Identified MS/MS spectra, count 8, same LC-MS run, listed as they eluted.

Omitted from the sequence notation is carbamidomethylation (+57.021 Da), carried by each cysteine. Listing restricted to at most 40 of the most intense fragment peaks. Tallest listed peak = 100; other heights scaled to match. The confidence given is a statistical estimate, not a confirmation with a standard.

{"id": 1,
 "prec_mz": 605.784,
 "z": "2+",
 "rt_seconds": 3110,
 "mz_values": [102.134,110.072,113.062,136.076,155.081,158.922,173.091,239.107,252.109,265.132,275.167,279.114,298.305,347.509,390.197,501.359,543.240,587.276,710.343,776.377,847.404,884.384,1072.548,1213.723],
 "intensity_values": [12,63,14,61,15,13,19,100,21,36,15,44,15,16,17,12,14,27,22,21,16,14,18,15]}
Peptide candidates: {"EAYASAEVDQK": 0.90}
Calculated mass: 1209.5513 Da | Bond coverage: 4 of 10 | Protein match: Large ribosomal subunit protein eL14 domain-containing protein (LOC112275530, A0A2K1IKD0) | Measured neutral mass: 1209.553 Da
Fragment assignments: y2 +QK (275.167), y3 +D (390.197), y7 (776.377), y8 +A (847.404), a2 (173.091), imm(Y) (136.076)

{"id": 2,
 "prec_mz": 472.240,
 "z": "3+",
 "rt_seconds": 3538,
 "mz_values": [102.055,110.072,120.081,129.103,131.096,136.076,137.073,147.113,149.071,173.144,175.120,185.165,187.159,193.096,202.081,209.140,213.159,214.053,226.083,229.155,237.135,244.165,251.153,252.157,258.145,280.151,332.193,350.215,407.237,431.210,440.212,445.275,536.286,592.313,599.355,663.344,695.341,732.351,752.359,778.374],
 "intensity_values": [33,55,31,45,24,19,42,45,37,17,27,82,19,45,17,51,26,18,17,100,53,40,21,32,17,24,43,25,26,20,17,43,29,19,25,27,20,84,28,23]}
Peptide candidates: {"HVIGETDAM[Oxidation]IGQK": 0.99}
Calculated mass: 1413.6922 Da | Bond coverage: 10 of 12 | Protein match: Triosephosphate isomerase (LOC112293281, A0A2K1J847) | Measured neutral mass: 1413.698 Da
Fragment assignments: y1 +K (147.113), y3 +GQ (332.193), y4 +I (445.275), y5 +M[Oxidation] (592.313), y6 +A (663.344), y7 +D (778.374), y8^2+ +T (440.212), b2 +HV (237.135), b3 +I (350.215), b4 +G (407.237), b5 +E (536.286), b7 +TD (752.359), y1-H2O (129.103), y2-NH3 (258.145), y8-H2O^2+ (431.210), a2 (209.140), imm(E) (102.055), imm(H) (110.072)

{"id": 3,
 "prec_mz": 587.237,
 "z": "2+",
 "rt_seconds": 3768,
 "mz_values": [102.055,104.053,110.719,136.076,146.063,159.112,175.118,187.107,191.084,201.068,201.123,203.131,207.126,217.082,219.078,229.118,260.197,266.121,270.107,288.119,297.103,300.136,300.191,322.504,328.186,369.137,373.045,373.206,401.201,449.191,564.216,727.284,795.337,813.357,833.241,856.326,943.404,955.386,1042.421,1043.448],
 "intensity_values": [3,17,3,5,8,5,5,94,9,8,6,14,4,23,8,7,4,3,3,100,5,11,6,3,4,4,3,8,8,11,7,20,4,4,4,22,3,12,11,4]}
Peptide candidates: {"MSVEYDNCR": 0.99}
Calculated mass: 1172.4590 Da | Bond coverage: 7 of 8 | Measured neutral mass: 1172.459 Da
Fragment assignments: y1 +R (175.118), y3 +NC (449.191), y4 +D (564.216), y5 +Y (727.284), y6 +E (856.326), y7 +V (955.386), y8 +S (1042.421), b2 +MS (219.078), b2-H2O (201.068), b3-H2O (300.136), a2 (191.084), imm(E) (102.055), imm(M) (104.053), imm(Y) (136.076)

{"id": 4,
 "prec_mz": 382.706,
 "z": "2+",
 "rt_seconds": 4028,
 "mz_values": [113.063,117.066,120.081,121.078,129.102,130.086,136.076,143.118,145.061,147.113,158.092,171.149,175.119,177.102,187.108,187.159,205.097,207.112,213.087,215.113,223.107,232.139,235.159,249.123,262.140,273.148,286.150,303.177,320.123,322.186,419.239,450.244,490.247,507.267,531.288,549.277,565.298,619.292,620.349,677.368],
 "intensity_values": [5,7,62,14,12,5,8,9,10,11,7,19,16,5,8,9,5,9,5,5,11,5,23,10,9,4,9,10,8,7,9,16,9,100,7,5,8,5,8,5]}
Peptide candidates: {"SGIGFAGR": 0.99}
Calculated mass: 763.3977 Da | Bond coverage: 7 of 7 | Protein match: Uncharacterized protein (LOC112275033, A9TY07) | Measured neutral mass: 763.397 Da
Fragment assignments: y1 +R (175.119), y2 +G (232.139), y3 +A (303.177), y4 +F (450.244), y5 +G (507.267), y6 +I (620.349), y7 +G (677.368), b2 +SG (145.061), y1-NH3 (158.092), y2-NH3 (215.113), y3-NH3 (286.150), a2 (117.066), int(GF-CO) (177.102), int(GF) (205.097), imm(F) (120.081)

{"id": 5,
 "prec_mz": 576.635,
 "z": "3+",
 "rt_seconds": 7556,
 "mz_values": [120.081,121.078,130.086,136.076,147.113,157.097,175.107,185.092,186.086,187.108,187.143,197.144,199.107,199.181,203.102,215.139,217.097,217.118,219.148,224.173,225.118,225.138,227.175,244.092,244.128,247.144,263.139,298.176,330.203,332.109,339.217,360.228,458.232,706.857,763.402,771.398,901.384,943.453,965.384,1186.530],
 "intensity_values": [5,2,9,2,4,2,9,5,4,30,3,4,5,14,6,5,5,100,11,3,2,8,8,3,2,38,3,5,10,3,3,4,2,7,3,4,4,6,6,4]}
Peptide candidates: {"TTILIDQGDADKFYK": 0.90}
Calculated mass: 1726.8778 Da | Bond coverage: 6 of 14 | Protein match: S-formylglutathione hydrolase (LOC112288905, A0A2K1JU13) | Measured neutral mass: 1726.883 Da
Fragment assignments: y1 +K (147.113), y6 (771.398), y8 +GD (943.453), y10 +DQ (1186.530), y12^2+ +LI (706.857), y13^2+ +I (763.402), b2 +TT (203.102), y1-NH3 (130.086), b2-H2O (185.092), b3-H2O (298.176), a2 (175.107), imm(F) (120.081), imm(Y) (136.076)

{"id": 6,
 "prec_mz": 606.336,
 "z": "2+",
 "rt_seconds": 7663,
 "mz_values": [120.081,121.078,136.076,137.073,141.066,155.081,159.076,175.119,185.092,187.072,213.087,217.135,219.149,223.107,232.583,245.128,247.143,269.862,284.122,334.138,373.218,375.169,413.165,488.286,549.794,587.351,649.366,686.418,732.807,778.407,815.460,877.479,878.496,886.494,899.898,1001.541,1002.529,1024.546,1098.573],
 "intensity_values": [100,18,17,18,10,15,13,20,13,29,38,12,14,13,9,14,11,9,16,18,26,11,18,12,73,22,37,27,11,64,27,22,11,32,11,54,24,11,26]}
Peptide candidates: {"IPDAEVVDVVR": 0.99}
Calculated mass: 1210.6558 Da | Bond coverage: 8 of 10 | Protein match: glycine--tRNA ligase (LOC112283856, A0A2K1KE97) | Measured neutral mass: 1210.657 Da
Fragment assignments: y1 +R (175.119), y4 +DVV (488.286), y5 +V (587.351), y6 +V (686.418), y7 +E (815.460), y8 +A (886.494), y9 +D (1001.541), y10 +P (1098.573), y10^2+ (549.794), int(PDA) (284.122), int(PDAE) (413.165)
Apparently also in the isolation window: GEFVEYIPTR [z=2] - b2 (187.072), b3 (334.138), y3 (373.218), y5 (649.366), y6 (778.407), y7 (877.479), y8 (1024.546)

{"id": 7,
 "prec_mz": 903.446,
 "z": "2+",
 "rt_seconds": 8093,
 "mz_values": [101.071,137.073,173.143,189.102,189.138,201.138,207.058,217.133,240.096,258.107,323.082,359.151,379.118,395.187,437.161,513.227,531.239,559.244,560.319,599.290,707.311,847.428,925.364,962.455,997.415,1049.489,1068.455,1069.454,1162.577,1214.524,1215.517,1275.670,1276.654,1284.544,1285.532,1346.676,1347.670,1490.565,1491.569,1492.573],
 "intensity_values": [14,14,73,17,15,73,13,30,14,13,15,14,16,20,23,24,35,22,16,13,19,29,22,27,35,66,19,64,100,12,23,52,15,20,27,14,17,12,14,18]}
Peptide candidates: {"TTEQAILSDTADLSGAGR": 0.90}
Calculated mass: 1804.8803 Da | Bond coverage: 7 of 17 | Protein match: PPIase cyclophilin-type domain-containing protein (LOC112280017, A0A2K1KV90) | Measured neutral mass: 1804.877 Da
Fragment assignments: y6 (560.319), y9 +TAD (847.428), y10 +D (962.455), y11 +S (1049.489), y12 +L (1162.577), y13 +I (1275.670), y14 +A (1346.676), b5 (531.239), b5-H2O (513.227), imm(Q) (101.071), y14 M+1 (1347.670)

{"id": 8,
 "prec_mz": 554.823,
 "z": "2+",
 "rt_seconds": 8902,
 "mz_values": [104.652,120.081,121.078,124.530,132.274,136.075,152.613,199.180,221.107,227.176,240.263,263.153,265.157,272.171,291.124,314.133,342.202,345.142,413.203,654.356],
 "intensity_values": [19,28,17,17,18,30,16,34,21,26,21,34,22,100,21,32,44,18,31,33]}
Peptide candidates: {"LIDLPGLDPR": 0.90}
Calculated mass: 1107.6288 Da | Bond coverage: 4 of 9 | Protein match: dynamin GTPase (LOC112295339, A0A2K1J1S6) | Measured neutral mass: 1107.631 Da
Fragment assignments: y2 +PR (272.171), y6 (654.356), b2 +LI (227.176), b3 +D (342.202), a2 (199.180)

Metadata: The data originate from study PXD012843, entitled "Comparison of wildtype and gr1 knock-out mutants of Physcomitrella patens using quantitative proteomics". Biological source: Physcomitrium patens. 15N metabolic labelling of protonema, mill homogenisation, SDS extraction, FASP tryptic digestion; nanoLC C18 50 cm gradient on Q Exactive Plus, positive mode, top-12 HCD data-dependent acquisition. The sample: material: protonema; treatment: high light; time: 1 h; mixed genotypes: wild type background (plastid roGFP2 sensor line) and gr1 knockout. The protease used was trypsin. Fragmentation technique: HCD.